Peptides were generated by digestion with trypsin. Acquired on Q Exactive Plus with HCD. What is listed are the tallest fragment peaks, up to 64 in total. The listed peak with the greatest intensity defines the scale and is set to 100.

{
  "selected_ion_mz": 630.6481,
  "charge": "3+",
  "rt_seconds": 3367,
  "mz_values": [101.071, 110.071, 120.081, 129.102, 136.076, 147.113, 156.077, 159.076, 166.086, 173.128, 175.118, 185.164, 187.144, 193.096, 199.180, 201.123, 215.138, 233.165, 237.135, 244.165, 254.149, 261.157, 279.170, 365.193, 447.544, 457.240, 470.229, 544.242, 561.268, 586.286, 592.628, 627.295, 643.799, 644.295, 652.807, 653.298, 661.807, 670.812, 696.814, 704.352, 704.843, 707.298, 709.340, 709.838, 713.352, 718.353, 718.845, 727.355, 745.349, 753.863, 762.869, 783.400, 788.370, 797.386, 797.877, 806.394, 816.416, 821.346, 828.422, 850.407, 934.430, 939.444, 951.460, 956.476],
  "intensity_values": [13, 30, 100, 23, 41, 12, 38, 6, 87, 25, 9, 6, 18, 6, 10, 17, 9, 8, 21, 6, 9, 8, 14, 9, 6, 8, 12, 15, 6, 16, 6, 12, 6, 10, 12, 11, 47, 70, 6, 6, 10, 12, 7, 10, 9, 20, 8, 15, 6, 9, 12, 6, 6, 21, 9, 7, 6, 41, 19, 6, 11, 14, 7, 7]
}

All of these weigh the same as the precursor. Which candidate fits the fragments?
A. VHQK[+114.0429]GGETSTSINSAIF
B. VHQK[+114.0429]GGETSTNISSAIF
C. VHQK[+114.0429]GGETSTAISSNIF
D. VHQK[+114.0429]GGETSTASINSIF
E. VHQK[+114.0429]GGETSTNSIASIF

E, peptide VHQK[+114.0429]GGETSTNSIASIF. How many b and y ions match? 8 for A, 9 for B, 7 for C, 8 for D and 11 for E.

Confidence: 99%
Fragment ions: 101.071 [immonium Q] | 110.071 [immonium H] | 120.081 [immonium F] | 159.076 [AS internal] | 166.086 [y1] | 173.128 [SI-CO internal] | 201.123 [SI internal] | 237.135 [b2] | 261.157 [y2-H2O] | 279.170 [y2] | 365.193 [b3] | 561.268 [b10-H2O^2] | 627.295 [b11^2] | 661.807 [b12-H2O^2] | 670.812 [b12^2] | 704.352 [b6-NH3] | 718.353 [b13-H2O^2] | 718.845 [b13-NH3^2] | 727.355 [b13^2] | 753.863 [b14-H2O^2] | 762.869 [b14^2] | 797.386 [b15-H2O^2] | 797.877 [b15-NH3^2] | 806.394 [b15^2] | 850.407 [b7] | 934.430 [b8-NH3] | 951.460 [b8]